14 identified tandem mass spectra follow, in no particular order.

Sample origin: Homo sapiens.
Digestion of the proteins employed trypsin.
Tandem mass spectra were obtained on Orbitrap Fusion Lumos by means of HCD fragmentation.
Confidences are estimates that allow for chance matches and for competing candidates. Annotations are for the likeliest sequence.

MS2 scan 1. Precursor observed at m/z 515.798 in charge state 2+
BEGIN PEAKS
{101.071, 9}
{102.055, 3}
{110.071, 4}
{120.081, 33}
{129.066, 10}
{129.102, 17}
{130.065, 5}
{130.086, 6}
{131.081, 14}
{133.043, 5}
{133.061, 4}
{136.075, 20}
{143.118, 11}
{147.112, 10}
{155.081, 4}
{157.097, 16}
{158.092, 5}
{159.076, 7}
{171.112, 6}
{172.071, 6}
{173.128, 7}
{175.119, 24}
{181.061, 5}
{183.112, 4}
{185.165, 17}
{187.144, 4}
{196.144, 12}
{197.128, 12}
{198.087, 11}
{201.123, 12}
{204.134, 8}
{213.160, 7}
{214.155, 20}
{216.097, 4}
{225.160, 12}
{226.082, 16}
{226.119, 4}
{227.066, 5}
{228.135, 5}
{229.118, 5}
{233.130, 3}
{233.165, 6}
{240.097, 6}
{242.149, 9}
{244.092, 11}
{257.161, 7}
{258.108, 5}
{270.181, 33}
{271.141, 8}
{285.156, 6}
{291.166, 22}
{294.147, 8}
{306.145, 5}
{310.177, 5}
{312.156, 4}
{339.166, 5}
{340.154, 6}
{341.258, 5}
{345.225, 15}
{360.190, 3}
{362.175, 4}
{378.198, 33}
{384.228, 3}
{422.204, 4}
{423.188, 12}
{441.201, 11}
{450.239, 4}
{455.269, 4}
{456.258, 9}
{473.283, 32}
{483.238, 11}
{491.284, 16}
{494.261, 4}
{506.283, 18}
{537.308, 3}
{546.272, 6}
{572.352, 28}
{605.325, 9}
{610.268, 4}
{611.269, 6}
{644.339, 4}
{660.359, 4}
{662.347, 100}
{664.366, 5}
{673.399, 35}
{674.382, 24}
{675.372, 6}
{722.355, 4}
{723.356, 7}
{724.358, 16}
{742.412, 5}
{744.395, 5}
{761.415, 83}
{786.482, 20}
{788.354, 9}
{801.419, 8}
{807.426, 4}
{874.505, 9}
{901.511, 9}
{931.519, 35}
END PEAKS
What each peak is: [(147.112, "y1 +K"), (204.134, "y2 +G"), (291.166, "y3 +S"), (378.198, "y4 +S"), (491.284, "y5 +L"), (605.325, "y6 +N"), (662.347, "y7 +G"), (761.415, "y8 +V"), (874.505, "y9 +I"), (931.519, "y10 +G"), (157.097, "b2 +VG"), (270.181, "b3 +I"), (130.086, "y1-NH3"), (360.190, "y4-H2O"), (644.339, "y7-H2O"), (744.395, "y8-NH3"), (129.102, "a2"), (271.141, "internal VGN"), (285.156, "internal GNL")]
Call: VGIVGNLSSGK
Probability correct: 99%
Other contenders: none found
Formula: C44H79N13O15
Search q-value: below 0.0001
Protein: Arf-GAP with GTPase, ANK repeat and PH domain-containing protein 3 (AGAP3, Q96P47)
Residues the ladder does not order: none

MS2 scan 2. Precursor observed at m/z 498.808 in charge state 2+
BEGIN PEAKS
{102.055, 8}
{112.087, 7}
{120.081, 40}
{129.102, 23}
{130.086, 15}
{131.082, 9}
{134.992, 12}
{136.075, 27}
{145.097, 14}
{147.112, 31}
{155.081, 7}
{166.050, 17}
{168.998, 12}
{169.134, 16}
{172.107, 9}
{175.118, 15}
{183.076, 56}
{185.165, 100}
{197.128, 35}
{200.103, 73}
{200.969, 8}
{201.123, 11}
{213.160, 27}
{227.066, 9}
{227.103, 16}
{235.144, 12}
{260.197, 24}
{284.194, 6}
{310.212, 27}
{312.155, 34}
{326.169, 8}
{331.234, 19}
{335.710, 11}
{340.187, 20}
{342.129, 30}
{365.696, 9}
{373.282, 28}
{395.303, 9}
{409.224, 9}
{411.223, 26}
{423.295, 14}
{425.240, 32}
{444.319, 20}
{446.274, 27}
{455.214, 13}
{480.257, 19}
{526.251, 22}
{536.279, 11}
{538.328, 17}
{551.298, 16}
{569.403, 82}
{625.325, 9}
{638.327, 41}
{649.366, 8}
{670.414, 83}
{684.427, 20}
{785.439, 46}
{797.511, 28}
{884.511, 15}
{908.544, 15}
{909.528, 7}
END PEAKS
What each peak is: [(147.112, "y1 +K"), (260.197, "y2 +L"), (373.282, "y3 +L"), (569.403, "y5 +PV"), (684.427, "y6 +D"), (797.511, "y7 +I"), (200.103, "b2 +AQ"), (129.102, "y1-H2O"), (130.086, "y1-NH3"), (908.544, "y8-NH3"), (183.076, "b2-NH3"), (172.107, "a2"), (310.212, "internal PVL"), (312.155, "internal DPV"), (326.169, "internal IDP"), (423.295, "internal PVLL"), (425.240, "internal IDPV")]
Call: AQIDPVLLK
Probability correct: 99%
Other contenders: none found
Formula: C46H81N11O13
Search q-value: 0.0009
Protein: Remodeling and spacing factor 1 (RSF1, Q96T23)
Residues the ladder does not order: A1-Q2, P5-V6

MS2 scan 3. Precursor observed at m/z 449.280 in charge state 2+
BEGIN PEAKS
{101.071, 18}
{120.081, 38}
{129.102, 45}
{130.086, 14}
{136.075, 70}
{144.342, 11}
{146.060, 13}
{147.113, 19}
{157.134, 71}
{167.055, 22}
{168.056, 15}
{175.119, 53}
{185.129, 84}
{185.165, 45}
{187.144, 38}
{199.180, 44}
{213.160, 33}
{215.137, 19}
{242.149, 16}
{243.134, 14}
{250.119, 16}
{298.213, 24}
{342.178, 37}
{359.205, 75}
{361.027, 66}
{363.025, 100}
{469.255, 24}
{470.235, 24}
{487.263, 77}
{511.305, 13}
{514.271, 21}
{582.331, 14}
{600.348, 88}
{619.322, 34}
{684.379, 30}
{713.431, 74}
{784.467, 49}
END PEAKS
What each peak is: [(175.119, "y1 +R"), (359.205, "y3 +PS"), (487.263, "y4 +Q"), (600.348, "y5 +I"), (713.431, "y6 +L"), (784.467, "y7 +A"), (185.129, "b2 +LA"), (298.213, "b3 +L"), (342.178, "y3-NH3"), (469.255, "y4-H2O"), (470.235, "y4-NH3"), (582.331, "y5-H2O"), (157.134, "a2"), (242.149, "internal IQ"), (101.071, "immonium Q")]
Call: LALIQPSR
Probability correct: 99%
Other contenders: none found
Formula: C40H72N12O11
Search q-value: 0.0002
Protein: Phosphoserine phosphatase (PSPH, P78330)
Residues the ladder does not order: P6-S7

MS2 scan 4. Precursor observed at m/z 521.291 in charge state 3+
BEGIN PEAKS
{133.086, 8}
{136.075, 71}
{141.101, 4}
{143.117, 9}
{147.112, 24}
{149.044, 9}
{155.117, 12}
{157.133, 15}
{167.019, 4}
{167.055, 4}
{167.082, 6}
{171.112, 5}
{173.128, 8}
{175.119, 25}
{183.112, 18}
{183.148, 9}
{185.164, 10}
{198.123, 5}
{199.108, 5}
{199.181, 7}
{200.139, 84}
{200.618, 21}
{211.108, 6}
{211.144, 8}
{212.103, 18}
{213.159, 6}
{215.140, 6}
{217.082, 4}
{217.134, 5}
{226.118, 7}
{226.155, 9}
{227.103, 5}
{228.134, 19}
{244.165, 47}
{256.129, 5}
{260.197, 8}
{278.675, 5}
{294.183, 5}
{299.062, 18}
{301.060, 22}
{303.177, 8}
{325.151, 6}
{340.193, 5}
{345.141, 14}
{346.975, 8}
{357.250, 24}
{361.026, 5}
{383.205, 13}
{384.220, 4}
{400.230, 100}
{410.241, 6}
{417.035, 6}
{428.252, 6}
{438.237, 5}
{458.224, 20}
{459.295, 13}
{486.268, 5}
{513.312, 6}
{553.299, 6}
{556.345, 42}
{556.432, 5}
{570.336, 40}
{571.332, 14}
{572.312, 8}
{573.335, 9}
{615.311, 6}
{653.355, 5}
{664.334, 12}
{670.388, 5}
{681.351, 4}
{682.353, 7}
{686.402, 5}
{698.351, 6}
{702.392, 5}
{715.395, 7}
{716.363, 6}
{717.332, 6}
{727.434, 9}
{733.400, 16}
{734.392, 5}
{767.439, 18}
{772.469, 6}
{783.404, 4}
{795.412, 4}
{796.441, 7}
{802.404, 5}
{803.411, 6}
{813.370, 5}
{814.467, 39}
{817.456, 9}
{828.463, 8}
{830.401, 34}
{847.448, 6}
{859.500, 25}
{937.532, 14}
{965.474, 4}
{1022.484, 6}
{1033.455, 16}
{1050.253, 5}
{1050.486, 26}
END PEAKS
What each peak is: [(147.112, "y1 +K"), (459.295, "y4 +PSK"), (556.345, "y5 +P"), (278.675, "y5^2"), (670.388, "y6 +N"), (767.439, "y7 +P"), (384.220, "y7^2"), (211.144, "b2 +LP"), (795.412, "b8"), (653.355, "y6-NH3"), (664.334, "b7-H2O"), (183.148, "a2")]
Call: LPEPSASLPNPPSKK
Probability correct: 90%
Other contenders: none found
Formula: C70H116N18O22
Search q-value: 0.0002
Protein: Ribonuclease H2 subunit B (RNASEH2B, Q5TBB1)
Residues the ladder does not order: L1-P2, E3-L8, P12-K14

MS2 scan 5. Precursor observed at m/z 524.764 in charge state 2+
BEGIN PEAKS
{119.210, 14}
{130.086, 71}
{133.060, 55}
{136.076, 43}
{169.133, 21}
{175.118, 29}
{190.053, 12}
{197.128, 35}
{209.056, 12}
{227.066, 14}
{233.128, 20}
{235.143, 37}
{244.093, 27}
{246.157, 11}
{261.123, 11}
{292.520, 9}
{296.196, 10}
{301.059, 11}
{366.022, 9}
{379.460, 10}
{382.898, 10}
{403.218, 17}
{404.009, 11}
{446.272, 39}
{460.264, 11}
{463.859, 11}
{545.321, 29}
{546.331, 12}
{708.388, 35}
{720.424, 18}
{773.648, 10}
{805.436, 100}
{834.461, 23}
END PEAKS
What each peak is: [(175.118, "y1 +R"), (246.157, "y2 +A"), (545.321, "y4 +LW"), (708.388, "y5 +Y"), (805.436, "y6 +P"), (403.218, "y6^2"), (244.093, "b2 +DQ"), (227.066, "b2-NH3"), (136.076, "immonium Y")]
Call: DQPYLWAR
Probability correct: 99%
Other contenders: none found
Formula: C49H69N13O13
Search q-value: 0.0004
Protein: RNA ligase 1 (RLIG1, Q8N999)
Residues the ladder does not order: D1-Q2, L5-W6

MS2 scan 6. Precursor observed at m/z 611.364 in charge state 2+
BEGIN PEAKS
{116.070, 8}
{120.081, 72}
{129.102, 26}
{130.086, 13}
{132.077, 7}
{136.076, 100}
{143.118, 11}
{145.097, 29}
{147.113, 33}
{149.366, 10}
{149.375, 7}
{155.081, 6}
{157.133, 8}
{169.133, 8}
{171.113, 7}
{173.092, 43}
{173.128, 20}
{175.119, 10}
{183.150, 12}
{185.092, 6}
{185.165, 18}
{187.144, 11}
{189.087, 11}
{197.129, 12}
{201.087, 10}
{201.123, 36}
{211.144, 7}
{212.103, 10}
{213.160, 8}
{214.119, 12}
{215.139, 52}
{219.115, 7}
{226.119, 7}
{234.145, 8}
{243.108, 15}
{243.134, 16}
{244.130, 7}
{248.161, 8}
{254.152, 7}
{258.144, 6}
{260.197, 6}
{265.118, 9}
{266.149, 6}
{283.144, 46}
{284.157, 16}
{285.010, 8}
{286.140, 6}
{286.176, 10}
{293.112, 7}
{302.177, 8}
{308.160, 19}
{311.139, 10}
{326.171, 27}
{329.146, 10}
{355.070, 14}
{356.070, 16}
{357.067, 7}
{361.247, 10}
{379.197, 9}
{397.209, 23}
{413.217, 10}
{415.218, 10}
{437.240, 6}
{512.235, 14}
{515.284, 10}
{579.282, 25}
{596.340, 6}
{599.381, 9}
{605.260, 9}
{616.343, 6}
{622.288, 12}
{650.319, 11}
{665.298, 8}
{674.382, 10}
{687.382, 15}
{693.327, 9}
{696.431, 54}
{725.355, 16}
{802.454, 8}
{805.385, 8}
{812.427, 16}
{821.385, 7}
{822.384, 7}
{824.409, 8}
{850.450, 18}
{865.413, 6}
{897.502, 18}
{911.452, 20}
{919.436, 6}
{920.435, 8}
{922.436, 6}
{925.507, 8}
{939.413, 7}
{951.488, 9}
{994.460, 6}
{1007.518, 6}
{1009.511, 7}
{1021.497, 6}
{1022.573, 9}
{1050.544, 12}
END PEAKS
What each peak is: [(147.113, "y1 +K"), (260.197, "y2 +L"), (599.381, "y5 +PEI"), (696.431, "y6 +P"), (171.113, "b2 +VA"), (413.217, "b4 +NQ"), (129.102, "y1-H2O"), (130.086, "y1-NH3"), (143.118, "a2")]
Call: VANQIPPEILK
Probability correct: 90%
Other contenders: none found
Formula: C56H96N14O16
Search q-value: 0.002
Protein: 2-(3-amino-3-carboxypropyl)histidine synthase subunit 1 (DPH1, Q9BZG8)
Residues the ladder does not order: V1-A2, N3-Q4, P7-I9

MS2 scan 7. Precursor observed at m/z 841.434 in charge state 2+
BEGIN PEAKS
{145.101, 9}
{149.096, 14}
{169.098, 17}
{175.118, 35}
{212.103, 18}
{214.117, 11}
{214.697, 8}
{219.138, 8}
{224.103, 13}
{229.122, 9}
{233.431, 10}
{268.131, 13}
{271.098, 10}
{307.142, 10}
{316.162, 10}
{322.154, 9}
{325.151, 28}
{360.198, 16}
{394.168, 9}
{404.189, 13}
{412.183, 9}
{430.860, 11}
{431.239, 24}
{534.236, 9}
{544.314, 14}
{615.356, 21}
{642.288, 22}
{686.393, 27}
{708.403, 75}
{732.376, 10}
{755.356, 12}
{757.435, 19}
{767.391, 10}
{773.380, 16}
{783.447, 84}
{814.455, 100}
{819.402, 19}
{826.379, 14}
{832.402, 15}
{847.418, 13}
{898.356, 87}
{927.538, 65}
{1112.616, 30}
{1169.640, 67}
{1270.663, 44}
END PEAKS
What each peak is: [(175.118, "y1 +R"), (360.198, "y4 +GGA"), (431.239, "y5 +A"), (544.314, "y6 +L"), (615.356, "y7 +A"), (686.393, "y8 +A"), (757.435, "y9 +A"), (814.455, "y10 +G"), (927.538, "y11 +I"), (1112.616, "y13 +GQ"), (1169.640, "y14 +G"), (1270.663, "y15 +T"), (268.131, "b3 +(ac)-AGP"), (325.151, "b4 +G"), (412.183, "b5 +S"), (307.142, "b4-H2O"), (394.168, "b5-H2O"), (212.103, "internal GPG"), (214.117, "internal AAA")]
Call: (ac)-AGPGSTGGQIGAAALAGGAR
Probability correct: 99%
Other contenders: none found
Formula: C69H116N24O25
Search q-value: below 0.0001
Protein: Leucine-zipper-like transcriptional regulator 1 (LZTR1, Q8N653)
Residues the ladder does not order: A1-P3, G8-Q9, G17-A19

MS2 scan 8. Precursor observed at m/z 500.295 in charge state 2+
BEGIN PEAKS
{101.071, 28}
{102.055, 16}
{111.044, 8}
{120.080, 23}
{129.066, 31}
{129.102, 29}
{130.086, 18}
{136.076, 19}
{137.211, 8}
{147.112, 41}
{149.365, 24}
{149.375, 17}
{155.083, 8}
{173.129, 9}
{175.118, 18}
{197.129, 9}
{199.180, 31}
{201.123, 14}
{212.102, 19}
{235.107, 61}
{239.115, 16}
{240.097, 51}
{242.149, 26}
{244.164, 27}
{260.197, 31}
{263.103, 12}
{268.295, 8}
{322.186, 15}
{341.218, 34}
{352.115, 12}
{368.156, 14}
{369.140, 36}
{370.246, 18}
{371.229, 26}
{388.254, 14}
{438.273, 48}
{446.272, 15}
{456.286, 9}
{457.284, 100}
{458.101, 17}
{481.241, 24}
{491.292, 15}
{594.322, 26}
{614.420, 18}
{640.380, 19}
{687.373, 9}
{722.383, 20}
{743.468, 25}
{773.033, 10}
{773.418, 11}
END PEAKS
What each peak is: [(147.112, "y1 +K"), (260.197, "y2 +L"), (388.254, "y3 +Q"), (614.420, "y5 +LL"), (743.468, "y6 +E"), (129.102, "y1-H2O"), (130.086, "y1-NH3"), (370.246, "y3-H2O"), (371.229, "y3-NH3"), (239.115, "b2-H2O"), (240.097, "b2-NH3"), (368.156, "b3-H2O"), (369.140, "b3-NH3"), (481.241, "b4-H2O"), (594.322, "b5-H2O"), (722.383, "b6-H2O"), (101.071, "a1"), (491.292, "precursor-H2O^2"), (102.055, "immonium E")]
Call: QQELLQLK
Probability correct: 99%
Other contenders: none found
Formula: C44H78N12O14
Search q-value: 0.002
Protein: Histone-lysine N-methyltransferase, H3 lysine-79 specific (DOT1L, Q8TEK3)
Residues the ladder does not order: none

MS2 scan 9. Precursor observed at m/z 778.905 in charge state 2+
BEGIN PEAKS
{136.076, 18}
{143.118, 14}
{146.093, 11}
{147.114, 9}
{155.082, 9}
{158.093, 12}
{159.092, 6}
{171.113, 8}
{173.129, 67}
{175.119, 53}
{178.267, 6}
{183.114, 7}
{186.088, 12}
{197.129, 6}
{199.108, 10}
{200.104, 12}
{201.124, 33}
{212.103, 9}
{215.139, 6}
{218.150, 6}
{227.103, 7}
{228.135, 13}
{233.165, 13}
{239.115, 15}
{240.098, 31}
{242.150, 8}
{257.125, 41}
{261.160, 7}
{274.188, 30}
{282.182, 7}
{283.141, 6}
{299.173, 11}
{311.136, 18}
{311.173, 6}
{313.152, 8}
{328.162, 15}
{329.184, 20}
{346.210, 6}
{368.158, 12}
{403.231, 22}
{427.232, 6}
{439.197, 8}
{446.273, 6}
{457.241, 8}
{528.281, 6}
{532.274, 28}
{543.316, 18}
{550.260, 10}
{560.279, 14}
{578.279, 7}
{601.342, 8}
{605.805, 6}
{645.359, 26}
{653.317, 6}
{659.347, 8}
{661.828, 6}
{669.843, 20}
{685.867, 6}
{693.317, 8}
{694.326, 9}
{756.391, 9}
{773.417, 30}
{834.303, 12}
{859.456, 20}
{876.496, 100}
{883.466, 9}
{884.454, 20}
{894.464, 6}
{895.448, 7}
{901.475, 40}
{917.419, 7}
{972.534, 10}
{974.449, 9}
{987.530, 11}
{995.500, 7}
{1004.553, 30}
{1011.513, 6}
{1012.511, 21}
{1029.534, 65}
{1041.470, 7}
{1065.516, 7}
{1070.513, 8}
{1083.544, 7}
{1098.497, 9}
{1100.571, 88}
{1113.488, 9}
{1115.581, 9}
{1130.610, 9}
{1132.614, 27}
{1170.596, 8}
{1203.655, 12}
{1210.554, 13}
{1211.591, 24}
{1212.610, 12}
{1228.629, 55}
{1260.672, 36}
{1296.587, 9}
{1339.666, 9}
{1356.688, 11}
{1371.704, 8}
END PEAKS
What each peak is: [(175.119, "y1 +R"), (274.188, "y2 +V"), (403.231, "y3 +E"), (532.274, "y4 +E"), (645.359, "y5 +L"), (773.417, "y6 +Q"), (901.475, "y7 +Q"), (1029.534, "y8 +Q"), (1100.571, "y9 +A"), (1228.629, "y10 +Q"), (1356.688, "y11 +Q"), (201.124, "b2 +SL"), (329.184, "b3 +Q"), (457.241, "b4 +Q"), (528.281, "b5 +A"), (158.093, "y1-NH3"), (756.391, "y6-NH3"), (883.466, "y7-H2O"), (884.454, "y7-NH3"), (1012.511, "y8-NH3"), (1083.544, "y9-NH3"), (1339.666, "y11-NH3"), (669.843, "y11-H2O^2"), (183.114, "b2-H2O"), (311.173, "b3-H2O"), (173.129, "a2"), (200.104, "internal QA"), (242.150, "internal LQ"), (257.125, "internal QQ"), (328.162, "internal QQA")]
Call: SLQQAQQQLEEVR
Probability correct: 99%
Other contenders: none found
Formula: C64H109N21O24
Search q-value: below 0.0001
Protein: Differentially expressed in FDCP 6 homolog (DEF6, Q9H4E7)
Residues the ladder does not order: S1-L2

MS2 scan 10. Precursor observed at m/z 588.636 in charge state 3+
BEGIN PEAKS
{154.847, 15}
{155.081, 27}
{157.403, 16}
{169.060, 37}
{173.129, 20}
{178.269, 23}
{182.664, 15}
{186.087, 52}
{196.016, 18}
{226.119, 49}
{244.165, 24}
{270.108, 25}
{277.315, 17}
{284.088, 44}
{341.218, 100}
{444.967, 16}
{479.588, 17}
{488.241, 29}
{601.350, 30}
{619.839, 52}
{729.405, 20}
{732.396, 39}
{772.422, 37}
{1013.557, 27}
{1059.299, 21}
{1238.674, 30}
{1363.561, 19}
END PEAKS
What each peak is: [(244.165, "y2 +PK"), (341.218, "y3 +P"), (772.422, "y7"), (1013.557, "y9 +LQ"), (1238.674, "y11 +PQ"), (619.839, "y11^2"), (732.396, "y14^2 +PGA"), (186.087, "b2 +GQ"), (169.060, "b2-NH3"), (284.088, "b3-NH3"), (155.081, "internal PG"), (226.119, "internal PQ"), (270.108, "internal DPG")]
Call: GQDPGAPQLQSESKPPK
Probability correct: 90%
Other contenders: none found
Formula: C75H122N22O27
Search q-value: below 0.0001
Protein: G patch domain-containing protein 4 (GPATCH4, Q5T3I0)
Residues the ladder does not order: G1-Q2, P4-A6, P7-Q8, L9-Q10, S11-K14, P16-K17

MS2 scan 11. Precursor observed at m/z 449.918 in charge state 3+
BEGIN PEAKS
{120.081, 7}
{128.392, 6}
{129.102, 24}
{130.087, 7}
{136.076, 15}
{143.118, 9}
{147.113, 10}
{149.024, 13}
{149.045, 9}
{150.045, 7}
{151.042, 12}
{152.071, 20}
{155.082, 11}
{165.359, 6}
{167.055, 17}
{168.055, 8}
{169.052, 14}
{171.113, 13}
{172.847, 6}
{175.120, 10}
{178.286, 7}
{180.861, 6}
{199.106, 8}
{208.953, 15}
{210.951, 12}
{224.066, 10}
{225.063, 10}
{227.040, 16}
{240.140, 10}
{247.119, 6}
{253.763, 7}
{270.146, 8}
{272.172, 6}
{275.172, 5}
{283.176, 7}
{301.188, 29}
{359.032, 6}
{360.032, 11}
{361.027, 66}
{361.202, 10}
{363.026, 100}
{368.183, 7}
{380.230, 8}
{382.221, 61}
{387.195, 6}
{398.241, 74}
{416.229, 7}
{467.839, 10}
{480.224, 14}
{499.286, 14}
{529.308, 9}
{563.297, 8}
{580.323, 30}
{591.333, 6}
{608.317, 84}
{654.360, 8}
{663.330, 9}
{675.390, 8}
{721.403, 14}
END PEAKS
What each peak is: [(147.113, "y1 +K"), (301.188, "y3 +PG"), (398.241, "y4 +P"), (499.286, "y5 +T"), (382.221, "b4"), (240.140, "b5^2 +P"), (608.317, "b6 +E"), (721.403, "b7 +L"), (361.202, "b7^2"), (129.102, "y1-H2O"), (130.087, "y1-NH3"), (283.176, "y3-H2O"), (380.230, "y4-H2O"), (416.229, "b8-H2O^2"), (580.323, "a6")]
Call: RPAGPELQTPPGK
Probability correct: 99%
Other contenders: none found
Formula: C59H98N18O18
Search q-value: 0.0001
Protein: Inner nuclear membrane protein Man1 (LEMD3, Q9Y2U8)
Residues the ladder does not order: R1-G4, P11-G12

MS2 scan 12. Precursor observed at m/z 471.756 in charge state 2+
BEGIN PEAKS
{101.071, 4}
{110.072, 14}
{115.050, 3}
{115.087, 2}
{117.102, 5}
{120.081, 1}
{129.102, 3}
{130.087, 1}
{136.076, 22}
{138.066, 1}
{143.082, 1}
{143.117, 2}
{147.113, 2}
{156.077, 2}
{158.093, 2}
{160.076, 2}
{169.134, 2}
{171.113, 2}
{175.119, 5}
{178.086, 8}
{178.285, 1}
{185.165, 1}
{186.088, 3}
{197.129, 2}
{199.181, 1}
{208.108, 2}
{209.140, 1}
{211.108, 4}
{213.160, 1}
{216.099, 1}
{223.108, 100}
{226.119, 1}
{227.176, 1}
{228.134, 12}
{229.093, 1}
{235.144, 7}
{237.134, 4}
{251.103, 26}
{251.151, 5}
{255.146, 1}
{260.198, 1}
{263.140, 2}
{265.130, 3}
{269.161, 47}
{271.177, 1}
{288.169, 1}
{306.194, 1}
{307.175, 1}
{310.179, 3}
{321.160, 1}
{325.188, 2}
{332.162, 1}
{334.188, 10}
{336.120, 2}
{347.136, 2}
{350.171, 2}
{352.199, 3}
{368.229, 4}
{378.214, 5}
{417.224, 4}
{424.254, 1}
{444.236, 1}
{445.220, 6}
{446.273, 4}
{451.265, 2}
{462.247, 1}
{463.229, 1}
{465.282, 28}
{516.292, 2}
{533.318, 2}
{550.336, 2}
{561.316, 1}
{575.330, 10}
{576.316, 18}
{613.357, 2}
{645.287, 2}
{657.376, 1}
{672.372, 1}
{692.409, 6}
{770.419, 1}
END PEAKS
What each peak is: [(269.161, "y2 +HL"), (368.229, "y3 +V"), (465.282, "y4 +P"), (692.409, "y6 +VQ"), (251.103, "b2 +SY"), (350.171, "b3 +V"), (251.151, "y2-H2O"), (576.316, "y5-NH3"), (332.162, "b3-H2O"), (223.108, "a2"), (169.134, "internal PV-CO"), (197.129, "internal PV"), (209.140, "internal VH-CO"), (226.119, "internal QP"), (228.134, "internal VQ"), (235.144, "internal YV-CO"), (237.134, "internal VH"), (263.140, "internal YV"), (325.188, "internal VQP"), (334.188, "internal PVH"), (424.254, "internal VQPV"), (462.247, "internal QPVH"), (101.071, "immonium Q"), (110.072, "immonium H"), (136.076, "immonium Y")]
Call: SYVQPVHL
Probability correct: 99%
Other contenders: none found
Formula: C44H67N11O12
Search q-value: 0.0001
Protein: GRB2-related adapter protein (GRAP, Q13588)
Residues the ladder does not order: S1-Y2, H7-L8

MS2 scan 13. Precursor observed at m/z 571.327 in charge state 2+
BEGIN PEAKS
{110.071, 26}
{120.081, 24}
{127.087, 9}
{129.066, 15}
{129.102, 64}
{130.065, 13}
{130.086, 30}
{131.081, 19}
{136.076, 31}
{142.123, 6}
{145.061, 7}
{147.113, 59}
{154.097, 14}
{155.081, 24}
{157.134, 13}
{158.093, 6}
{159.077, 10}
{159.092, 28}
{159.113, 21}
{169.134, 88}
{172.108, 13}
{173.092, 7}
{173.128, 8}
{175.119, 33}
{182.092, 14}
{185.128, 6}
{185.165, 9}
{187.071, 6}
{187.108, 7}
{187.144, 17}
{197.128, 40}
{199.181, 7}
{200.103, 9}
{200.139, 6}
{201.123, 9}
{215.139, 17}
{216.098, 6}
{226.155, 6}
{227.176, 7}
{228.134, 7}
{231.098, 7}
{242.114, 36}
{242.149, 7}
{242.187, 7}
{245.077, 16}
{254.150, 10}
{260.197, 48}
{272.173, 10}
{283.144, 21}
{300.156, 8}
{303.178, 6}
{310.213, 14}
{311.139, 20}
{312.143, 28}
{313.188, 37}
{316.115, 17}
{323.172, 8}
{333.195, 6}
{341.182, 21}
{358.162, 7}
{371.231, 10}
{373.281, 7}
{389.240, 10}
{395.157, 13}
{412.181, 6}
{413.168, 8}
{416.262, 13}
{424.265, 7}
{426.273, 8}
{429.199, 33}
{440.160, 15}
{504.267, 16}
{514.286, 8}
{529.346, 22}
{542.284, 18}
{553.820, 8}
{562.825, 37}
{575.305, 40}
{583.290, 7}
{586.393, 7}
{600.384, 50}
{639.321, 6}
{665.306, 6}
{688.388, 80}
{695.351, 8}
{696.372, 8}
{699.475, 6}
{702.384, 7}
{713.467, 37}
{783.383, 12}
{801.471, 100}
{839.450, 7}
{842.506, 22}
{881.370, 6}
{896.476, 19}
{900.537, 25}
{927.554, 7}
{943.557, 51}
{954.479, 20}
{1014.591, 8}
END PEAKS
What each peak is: [(147.113, "y1 +K"), (260.197, "y2 +I"), (389.240, "y3 +E"), (504.267, "y4 +D"), (575.305, "y5 +A"), (688.388, "y6 +L"), (801.471, "y7 +I"), (900.537, "y8 +V"), (145.061, "b2 +SG"), (242.114, "b3 +P"), (341.182, "b4 +V"), (129.102, "y1-H2O"), (130.086, "y1-NH3"), (242.187, "y2-H2O"), (371.231, "y3-H2O"), (323.172, "b4-H2O"), (313.188, "a4"), (254.150, "internal GPV"), (300.156, "internal LAD"), (310.213, "internal PVI"), (316.115, "internal ADE"), (358.162, "internal DEI"), (429.199, "internal LADE")]
Call: SGPVILADEIK
Probability correct: 99%
Other contenders: none found
Formula: C51H88N12O17
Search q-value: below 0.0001
Protein: Arfaptin-1 (ARFIP1, P53367)
Residues the ladder does not order: S1-G2

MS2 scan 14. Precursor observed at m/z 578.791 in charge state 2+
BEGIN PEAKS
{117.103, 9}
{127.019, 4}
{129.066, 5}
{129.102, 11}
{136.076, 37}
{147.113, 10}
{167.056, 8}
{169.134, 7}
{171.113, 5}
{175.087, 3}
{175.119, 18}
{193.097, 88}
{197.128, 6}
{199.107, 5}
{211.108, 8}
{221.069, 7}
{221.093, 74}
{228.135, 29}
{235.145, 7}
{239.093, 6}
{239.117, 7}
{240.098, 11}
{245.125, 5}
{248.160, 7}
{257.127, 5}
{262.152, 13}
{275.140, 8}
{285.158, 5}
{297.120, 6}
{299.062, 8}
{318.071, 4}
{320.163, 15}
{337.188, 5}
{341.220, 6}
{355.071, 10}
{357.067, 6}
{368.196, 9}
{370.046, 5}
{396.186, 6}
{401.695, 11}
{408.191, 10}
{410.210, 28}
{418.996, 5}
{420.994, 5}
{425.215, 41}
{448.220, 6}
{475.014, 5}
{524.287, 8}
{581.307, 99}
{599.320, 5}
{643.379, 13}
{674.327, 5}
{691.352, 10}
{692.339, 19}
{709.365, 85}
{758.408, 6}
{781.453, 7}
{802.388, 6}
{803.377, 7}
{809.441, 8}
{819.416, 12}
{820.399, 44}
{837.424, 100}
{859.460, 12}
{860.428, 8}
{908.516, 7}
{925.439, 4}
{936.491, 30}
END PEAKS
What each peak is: [(175.119, "y1 +R"), (262.152, "y2 +S"), (425.215, "y3 +Y"), (524.287, "y4 +V"), (581.307, "y5 +G"), (709.365, "y6 +Q"), (837.424, "y7 +Q"), (936.491, "y8 +V"), (221.093, "b2 +GY"), (320.163, "b3 +V"), (448.220, "b4 +Q"), (245.125, "y2-NH3"), (408.191, "y3-NH3"), (691.352, "y6-H2O"), (692.339, "y6-NH3"), (819.416, "y7-H2O"), (820.399, "y7-NH3"), (410.210, "y7-H2O^2"), (193.097, "a2"), (228.135, "internal VQ"), (257.127, "internal QQ"), (285.158, "internal QGV"), (136.076, "immonium Y")]
Call: GYVQQGVYSR
Probability correct: 99%
Other contenders: none found
Formula: C51H77N15O16
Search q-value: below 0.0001
Protein: Zinc finger MIZ domain-containing protein 2 (ZMIZ2, Q8NF64)
Residues the ladder does not order: G1-Y2